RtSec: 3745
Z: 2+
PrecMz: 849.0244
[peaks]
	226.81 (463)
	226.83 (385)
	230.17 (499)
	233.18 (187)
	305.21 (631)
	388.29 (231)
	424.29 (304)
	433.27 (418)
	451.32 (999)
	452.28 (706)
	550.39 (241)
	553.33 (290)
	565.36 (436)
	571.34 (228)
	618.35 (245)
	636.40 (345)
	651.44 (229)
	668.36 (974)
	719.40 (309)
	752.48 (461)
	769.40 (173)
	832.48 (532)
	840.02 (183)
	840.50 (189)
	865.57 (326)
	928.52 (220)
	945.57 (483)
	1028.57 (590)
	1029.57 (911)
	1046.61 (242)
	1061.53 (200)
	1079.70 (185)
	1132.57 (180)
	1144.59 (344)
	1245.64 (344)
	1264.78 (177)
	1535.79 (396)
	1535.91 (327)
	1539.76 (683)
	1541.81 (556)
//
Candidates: {"(+304.21)-QGQTILTTVK(+304.21)": "moderate", "(+304.21)-QGQTIITTVK(+304.21)": "very weak"}
Ions assigned, assuming the first: y1 at 451.32, y2 at 550.39, y3 at 651.44, y4 at 752.48, y5 at 865.57, y7 at 1079.70, y9 at 1264.78, b1 at 433.27, b3 at 618.35, b4 at 719.40, b5 at 832.48, b6 at 945.57, b7 at 1046.61, y5-H2O 2+ at 424.29, p-H2O 2+ at 840.02, intact tag at 305.21

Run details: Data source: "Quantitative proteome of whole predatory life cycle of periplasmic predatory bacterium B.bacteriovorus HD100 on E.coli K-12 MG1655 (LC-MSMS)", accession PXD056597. The sample was prepared from Bdellovibrio bacteriovorus HD100. Conditions of this sample: strain: HD100 and K-12 MG1655; material: cell pellet; genotype: wild type; medium: Ca/HEPES buffer. Protease used: trypsin. Instrument = Orbitrap Fusion Lumos.